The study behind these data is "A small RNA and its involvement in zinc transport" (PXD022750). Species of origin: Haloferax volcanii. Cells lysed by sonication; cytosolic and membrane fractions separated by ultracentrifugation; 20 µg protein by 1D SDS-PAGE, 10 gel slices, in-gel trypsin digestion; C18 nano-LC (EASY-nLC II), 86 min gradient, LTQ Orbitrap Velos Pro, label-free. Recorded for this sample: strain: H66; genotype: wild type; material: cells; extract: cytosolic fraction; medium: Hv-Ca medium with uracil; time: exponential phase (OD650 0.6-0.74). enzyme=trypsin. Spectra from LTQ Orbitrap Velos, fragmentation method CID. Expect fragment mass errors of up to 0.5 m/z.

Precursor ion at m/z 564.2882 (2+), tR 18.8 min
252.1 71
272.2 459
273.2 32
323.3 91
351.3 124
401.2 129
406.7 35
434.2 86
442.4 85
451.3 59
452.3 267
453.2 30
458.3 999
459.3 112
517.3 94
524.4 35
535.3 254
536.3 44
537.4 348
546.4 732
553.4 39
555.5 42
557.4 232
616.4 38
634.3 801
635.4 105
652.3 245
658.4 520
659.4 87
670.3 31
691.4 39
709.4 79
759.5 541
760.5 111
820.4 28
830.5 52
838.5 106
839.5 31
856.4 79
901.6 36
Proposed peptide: EPAATTVGEPR, probability 99%
Mods: none
Elemental formula: C47H78N14O18
Theoretical neutral mass: 1126.5619 Da
Precursor error: -0.0 ppm
Bond coverage: 8 of 10
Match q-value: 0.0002
Protein: Small ribosomal subunit protein eS8 (rps8e, A0A558GDU6)
Protein positions: 30-40
Measured neutral mass: 1126.562 Da
Residues the ladder does not order: E1-P2, P10-R11
Matched peaks:
* 272.2 = y2
* 351.3 = b4-H2O
* 401.2 = y3
* 451.3 = y9²⁺
* 452.3 = b5-H2O
* 458.3 = y4
* 459.3 = y4 isotope
* 553.4 = b6-H2O
* 555.5 = p-H2O²⁺
* 557.4 = y5
* 652.3 = b7-H2O
* 658.4 = y6
* 659.4 = y6 isotope
* 670.3 = b7
* 709.4 = b8-H2O
* 759.5 = y7
* 760.5 = y7 isotope
* 830.5 = y8
* 838.5 = b9-H2O
* 839.5 = b9-H2O isotope
* 856.4 = b9
* 901.6 = y9